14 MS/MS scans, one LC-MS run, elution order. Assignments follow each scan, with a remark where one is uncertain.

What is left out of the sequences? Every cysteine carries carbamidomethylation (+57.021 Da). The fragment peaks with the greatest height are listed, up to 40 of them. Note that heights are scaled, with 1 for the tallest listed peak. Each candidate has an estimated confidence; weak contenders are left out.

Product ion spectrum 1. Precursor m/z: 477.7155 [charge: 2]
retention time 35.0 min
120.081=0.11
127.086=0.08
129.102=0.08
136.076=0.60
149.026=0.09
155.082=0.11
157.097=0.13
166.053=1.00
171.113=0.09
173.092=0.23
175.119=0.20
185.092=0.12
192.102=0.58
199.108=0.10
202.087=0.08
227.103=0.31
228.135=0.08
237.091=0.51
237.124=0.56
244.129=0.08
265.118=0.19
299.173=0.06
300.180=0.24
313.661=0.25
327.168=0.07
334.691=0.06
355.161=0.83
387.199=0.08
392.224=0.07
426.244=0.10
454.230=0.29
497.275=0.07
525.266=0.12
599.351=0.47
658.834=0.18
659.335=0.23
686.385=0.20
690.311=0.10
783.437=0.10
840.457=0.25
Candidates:
1) YTPEQVAM[Oxidation]: tentative
Marked peaks: imm. Y 136.08, y1 166.05, y2-CH4SO 173.09, y2 237.09, a2 237.12, b2 265.12, int. QVA 299.17, int. PEQ 355.16, int. PEQV 454.23, int. PEQVA 525.27, y6 690.31

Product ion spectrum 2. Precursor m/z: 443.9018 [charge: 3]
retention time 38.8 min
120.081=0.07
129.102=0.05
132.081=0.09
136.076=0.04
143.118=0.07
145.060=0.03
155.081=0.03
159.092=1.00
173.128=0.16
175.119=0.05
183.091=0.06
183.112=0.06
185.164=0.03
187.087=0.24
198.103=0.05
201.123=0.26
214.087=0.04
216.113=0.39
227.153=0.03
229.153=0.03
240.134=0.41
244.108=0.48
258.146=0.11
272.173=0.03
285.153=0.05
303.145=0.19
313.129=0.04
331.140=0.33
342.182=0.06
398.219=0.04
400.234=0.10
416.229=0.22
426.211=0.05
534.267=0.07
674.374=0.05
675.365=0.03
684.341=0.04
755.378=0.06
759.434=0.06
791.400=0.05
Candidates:
1) VAGFTVAHDVSAR: tentative
Marked peaks: imm. F 120.08, a2 143.12, y1 175.12, y6 684.34, y7 755.38

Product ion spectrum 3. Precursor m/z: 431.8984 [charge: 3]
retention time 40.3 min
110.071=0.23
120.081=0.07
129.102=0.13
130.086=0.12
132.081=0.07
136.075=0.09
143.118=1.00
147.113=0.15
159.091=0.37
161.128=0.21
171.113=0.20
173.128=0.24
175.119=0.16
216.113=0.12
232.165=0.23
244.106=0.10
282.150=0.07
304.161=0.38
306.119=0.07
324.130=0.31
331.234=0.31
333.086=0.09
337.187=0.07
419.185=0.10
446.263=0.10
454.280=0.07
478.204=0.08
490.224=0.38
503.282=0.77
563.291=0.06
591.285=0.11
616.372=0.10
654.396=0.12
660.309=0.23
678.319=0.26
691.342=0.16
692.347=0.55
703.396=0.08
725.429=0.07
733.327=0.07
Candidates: no peptide assigned

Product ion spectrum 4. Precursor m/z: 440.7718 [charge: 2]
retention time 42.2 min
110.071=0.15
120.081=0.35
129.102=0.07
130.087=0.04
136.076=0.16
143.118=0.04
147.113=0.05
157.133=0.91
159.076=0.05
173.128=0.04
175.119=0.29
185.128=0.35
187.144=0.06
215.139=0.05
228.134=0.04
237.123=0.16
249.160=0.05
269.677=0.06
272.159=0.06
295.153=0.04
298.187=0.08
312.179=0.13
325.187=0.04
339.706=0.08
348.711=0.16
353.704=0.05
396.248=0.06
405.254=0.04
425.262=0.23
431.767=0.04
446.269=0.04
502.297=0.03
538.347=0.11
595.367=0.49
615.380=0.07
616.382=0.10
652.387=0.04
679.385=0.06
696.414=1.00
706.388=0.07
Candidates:
1) ALTGLLHR: firm
Chemical formula: C39H69N13O10
Precursor mass error: +0.0 ppm
Backbone bonds with an ion: 7 of 7
Taxon: Homo sapiens
Marked peaks: imm. H 110.07, a2 157.13, int. TG 159.08, y1 175.12, b2 185.13, int. LT-CO 187.14, int. LT 215.14, y4++ 269.68, int. LTG 272.16, y2-NH3 295.15, y5++ 298.19, y2 312.18, b4-H2O 325.19, y6-H2O++ 339.71, y6++ 348.71, y7-H2O++ 396.25, y7++ 405.25, y3 425.26, precursor-H2O++ 431.77, y4 538.35, y5 595.37, y6-NH3 679.39, y6 696.41

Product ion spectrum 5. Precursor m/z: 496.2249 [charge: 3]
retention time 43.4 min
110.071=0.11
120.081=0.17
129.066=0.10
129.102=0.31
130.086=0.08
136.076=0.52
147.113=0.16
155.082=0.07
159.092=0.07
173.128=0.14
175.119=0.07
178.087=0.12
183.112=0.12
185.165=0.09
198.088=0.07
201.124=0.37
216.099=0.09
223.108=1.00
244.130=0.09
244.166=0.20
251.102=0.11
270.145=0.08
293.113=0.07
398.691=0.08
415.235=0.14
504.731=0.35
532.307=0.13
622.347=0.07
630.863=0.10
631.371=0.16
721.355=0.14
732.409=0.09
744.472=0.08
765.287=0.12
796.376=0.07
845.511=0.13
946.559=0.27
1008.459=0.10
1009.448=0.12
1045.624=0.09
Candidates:
1) SYEVPDHDNWPK: good
Chemical formula: C67H91N17O22
Precursor mass error: +0.3 ppm
Backbone bonds with an ion: 5 of 11
Taxon: Homo sapiens
Marked peaks: imm. H 110.07, y1-H2O 129.10, y1-NH3 130.09, imm. Y 136.08, y1 147.11, imm. W 159.09, a2 223.11, y2 244.17, b2 251.10, int. YE 293.11, y6++ 398.69, y8++ 504.73, y6 796.38, y8 1008.46

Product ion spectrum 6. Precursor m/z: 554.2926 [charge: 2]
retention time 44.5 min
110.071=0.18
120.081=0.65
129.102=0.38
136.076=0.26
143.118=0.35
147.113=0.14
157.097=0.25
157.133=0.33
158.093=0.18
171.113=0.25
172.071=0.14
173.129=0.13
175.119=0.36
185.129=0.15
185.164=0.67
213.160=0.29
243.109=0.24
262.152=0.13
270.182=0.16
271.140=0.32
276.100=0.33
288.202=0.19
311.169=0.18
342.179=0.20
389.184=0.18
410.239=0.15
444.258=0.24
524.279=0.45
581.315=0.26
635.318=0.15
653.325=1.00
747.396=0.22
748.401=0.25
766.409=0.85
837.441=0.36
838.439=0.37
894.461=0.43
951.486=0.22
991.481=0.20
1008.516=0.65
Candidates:
1) VGNALEYVSR: firm
Chemical formula: C48H78N14O16
Precursor mass error: -1.2 ppm
Backbone bonds with an ion: 8 of 9
Taxon: Homo sapiens
Marked peaks: a2 129.10, imm. Y 136.08, b2 157.10, int. AL-CO 157.13, y1-NH3 158.09, int. GN 172.07, y1 175.12, int. AL 185.13, int. GNA 243.11, y2 262.15, b3 271.14, b4 342.18, y4 524.28, y5-H2O 635.32, y5 653.33, y6-H2O 748.40, y6 766.41, y7 837.44, y7 iso1 838.44, y8 951.49, y9-NH3 991.48, y9 1008.52

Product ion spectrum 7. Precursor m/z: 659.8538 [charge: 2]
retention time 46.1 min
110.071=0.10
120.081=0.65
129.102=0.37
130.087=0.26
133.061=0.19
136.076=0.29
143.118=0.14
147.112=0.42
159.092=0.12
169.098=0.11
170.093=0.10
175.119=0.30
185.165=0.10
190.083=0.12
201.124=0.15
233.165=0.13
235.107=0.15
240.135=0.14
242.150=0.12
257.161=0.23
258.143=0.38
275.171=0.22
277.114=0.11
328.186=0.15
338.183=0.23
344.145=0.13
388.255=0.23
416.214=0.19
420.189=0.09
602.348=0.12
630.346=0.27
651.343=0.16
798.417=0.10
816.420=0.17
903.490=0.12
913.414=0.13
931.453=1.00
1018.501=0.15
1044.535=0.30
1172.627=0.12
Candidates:
1) K[Methyl]SADTLWDIQK: fair
2) KSAD[Methyl]TLWDIQK: speculative
Taxon: Homo sapiens
Marked peaks for the first candidate: y1-H2O 129.10, y1-NH3 130.09, y1 147.11, imm. W 159.09, int. IQ 242.15, y2-H2O 257.16, y2-NH3 258.14, y2 275.17, y3 388.26, b4 416.21, a6 602.35, b6 630.35, precursor-NH3++ 651.34, b7-H2O 798.42, b7 816.42, y7 903.49, b8 931.45, b9 1044.54

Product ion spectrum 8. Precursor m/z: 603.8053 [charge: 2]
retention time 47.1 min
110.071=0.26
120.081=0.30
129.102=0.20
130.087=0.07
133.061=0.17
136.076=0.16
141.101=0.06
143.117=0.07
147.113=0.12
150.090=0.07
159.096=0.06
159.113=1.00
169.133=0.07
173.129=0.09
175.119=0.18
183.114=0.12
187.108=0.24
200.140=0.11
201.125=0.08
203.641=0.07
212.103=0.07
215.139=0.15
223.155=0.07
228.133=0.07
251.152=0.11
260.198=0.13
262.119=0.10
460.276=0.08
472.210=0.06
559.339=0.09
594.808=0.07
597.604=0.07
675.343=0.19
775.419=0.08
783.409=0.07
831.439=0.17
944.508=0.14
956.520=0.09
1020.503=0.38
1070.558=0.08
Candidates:
1) SVGGMTDVAEIK: firm
Chemical formula: C50H87N13O19S
Precursor mass error: -0.1 ppm
Backbone bonds with an ion: 6 of 11
Taxon: Homo sapiens
Marked peaks: y1-H2O 129.10, y1-NH3 130.09, y1 147.11, a2 159.11, b2 187.11, y2 260.20, y4 460.28, y5 559.34, precursor-H2O++ 594.81, y7 775.42, y10 1020.50

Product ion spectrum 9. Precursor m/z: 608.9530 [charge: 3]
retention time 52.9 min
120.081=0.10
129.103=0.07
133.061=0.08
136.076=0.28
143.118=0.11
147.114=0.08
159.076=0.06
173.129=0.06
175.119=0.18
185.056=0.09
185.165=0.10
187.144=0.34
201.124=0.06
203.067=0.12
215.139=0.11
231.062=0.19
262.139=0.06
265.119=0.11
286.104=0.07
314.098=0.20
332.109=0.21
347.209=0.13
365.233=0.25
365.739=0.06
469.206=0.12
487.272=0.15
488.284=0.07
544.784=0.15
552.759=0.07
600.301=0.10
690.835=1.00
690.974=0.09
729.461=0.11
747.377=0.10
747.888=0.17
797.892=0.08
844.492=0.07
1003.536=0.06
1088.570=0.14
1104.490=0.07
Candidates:
1) DDTIYEDEDVK[Methyl]EAIR: good
Chemical formula: C77H121N19O32
Precursor mass error: -2.9 ppm
Backbone bonds with an ion: 9 of 14
Taxon: Homo sapiens
Marked peaks: imm. Y 136.08, y1 175.12, int. TI-CO 187.14, a2 203.07, int. TI 215.14, b2 231.06, b3-H2O 314.10, b3 332.11, y6++ 365.23, y8++ 487.27, y4 488.28, y9++ 544.78, y10-H2O++ 600.30, y11++ 690.84, y6 729.46, y12++ 747.38, y13++ 797.89, y7 844.49, y9 1088.57

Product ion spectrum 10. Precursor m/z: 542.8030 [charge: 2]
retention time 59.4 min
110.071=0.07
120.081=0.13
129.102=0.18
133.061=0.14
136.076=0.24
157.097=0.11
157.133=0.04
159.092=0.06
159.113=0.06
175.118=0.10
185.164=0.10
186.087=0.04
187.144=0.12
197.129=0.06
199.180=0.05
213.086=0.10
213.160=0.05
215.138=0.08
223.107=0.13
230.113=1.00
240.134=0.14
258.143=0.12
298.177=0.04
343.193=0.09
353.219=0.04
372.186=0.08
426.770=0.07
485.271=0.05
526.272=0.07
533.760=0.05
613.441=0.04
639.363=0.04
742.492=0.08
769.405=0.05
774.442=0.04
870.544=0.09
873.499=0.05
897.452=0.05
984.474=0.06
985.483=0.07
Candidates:
1) GVTIASGGVLPN: fair
Marked peaks: a2 129.10, y1 133.06, b2 157.10, int. VL-CO 185.16, int. TI-CO 187.14, int. TI-H2O 197.13, y2-NH3 213.09, int. VL 213.16, int. TI 215.14, y2 230.11, b3-H2O 240.13, b3 258.14, y3 343.19, b4-H2O 353.22

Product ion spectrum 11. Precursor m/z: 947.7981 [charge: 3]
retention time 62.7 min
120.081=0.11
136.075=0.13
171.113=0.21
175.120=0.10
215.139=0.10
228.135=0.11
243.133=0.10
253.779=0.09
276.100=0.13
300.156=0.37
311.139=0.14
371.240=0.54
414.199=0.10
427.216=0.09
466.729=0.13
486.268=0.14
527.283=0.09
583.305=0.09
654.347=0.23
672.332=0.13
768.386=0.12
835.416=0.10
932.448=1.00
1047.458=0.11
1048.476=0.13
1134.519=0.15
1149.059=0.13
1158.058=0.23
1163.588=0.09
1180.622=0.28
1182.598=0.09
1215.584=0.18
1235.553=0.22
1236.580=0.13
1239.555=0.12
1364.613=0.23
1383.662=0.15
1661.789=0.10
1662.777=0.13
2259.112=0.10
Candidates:
1) IGELNPEDK[Methyl]VAPTVETSDPYADDPVR: speculative
2) IGELNPE[Methyl]DKVAPTVETSDPYADDPVR: speculative
3) IGELNPED[Methyl]KVAPTVETSDPYADDPVR: speculative
Taxon: Homo sapiens
Marked peaks for the first candidate: imm. Y 136.08, b2 171.11, y1 175.12, int. EL-CO 215.14, int. LN 228.14, int. EL 243.13, b3 300.16, y3 371.24, int. GELN 414.20, int. PTVE 427.22, y8++ 466.73, y4 486.27, b5 527.28, int. PEDK[Methyl]VA 654.35, y6 672.33, y8 932.45, y21-H2O++ 1149.06, y21++ 1158.06, b11-NH3 1163.59, b11 1180.62, y11 1235.55

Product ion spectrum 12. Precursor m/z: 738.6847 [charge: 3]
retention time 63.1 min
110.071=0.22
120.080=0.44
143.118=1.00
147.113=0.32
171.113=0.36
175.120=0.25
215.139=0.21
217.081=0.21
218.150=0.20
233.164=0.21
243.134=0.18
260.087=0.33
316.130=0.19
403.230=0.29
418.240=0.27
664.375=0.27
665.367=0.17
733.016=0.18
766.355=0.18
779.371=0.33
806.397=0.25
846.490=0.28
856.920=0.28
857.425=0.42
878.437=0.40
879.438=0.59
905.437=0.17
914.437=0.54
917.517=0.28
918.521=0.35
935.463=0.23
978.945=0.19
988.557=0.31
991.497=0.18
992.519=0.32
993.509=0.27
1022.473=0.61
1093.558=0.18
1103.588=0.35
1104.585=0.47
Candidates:
1) GLSEDTTEETLK[Methyl]ESFDGSVR: speculative
2) GLSEDTTEE[Methyl]TLKESFDGSVR: speculative
3) GLSEDTTEETLKE[Methyl]SFDGSVR: speculative
4) GLSEDTTE[Methyl]ETLKESFDGSVR: speculative
Marked peaks for the first candidate: imm. F 120.08, a2 143.12, b2 171.11, y1 175.12, int. DGS 260.09, y4 418.24, precursor-NH3+++ 733.02, y14++ 806.40, y15++ 856.92, y15++ iso1 857.43, y16-H2O++ 905.44, y16++ 914.44, y18++ 1022.47

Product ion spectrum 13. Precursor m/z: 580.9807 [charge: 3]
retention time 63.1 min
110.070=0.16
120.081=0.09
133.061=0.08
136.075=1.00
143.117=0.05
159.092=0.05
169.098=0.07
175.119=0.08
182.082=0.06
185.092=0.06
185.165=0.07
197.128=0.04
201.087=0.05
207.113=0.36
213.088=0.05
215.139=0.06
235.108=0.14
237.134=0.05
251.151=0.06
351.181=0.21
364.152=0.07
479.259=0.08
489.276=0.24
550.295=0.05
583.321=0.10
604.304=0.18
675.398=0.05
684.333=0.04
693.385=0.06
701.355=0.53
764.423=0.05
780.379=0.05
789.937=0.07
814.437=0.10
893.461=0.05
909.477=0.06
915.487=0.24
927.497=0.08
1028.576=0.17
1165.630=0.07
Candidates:
1) YAEIVHLTLPDGTK[Formyl]R: good
Chemical formula: C78H125N21O24
Precursor mass error: -0.2 ppm
Backbone bonds with an ion: 10 of 14
Taxon: Homo sapiens
Marked peaks: imm. H 110.07, imm. Y 136.08, y1 175.12, int. PD-CO 185.09, int. LT-H2O 197.13, int. AE 201.09, a2 207.11, int. PD 213.09, int. LT 215.14, b2 235.11, int. VH 237.13, int. HL 251.15, y6++ 351.18, b3 364.15, int. EIVH 479.26, y4 489.28, y10++ 583.32, y5 604.30, y6-NH3 684.33, y6 701.36, y7 814.44, b8-H2O 909.48, y8 915.49, b8 927.50, y9 1028.58, y10 1165.63

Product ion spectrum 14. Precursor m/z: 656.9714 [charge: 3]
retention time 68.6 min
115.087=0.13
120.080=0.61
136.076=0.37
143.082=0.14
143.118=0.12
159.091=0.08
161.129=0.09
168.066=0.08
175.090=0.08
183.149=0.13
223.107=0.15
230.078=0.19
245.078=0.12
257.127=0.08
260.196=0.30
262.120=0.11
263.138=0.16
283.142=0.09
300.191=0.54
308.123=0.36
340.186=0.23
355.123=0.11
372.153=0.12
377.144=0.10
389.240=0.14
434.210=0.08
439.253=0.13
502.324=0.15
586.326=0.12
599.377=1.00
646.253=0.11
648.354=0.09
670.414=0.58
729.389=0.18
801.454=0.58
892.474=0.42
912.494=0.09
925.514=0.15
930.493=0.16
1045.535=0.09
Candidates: no confident match

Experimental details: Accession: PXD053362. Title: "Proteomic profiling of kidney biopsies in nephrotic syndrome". The material is from Homo sapiens. Proteins were digested with trypsin. Instrument: Orbitrap Exploris 480; fragmentation: HCD.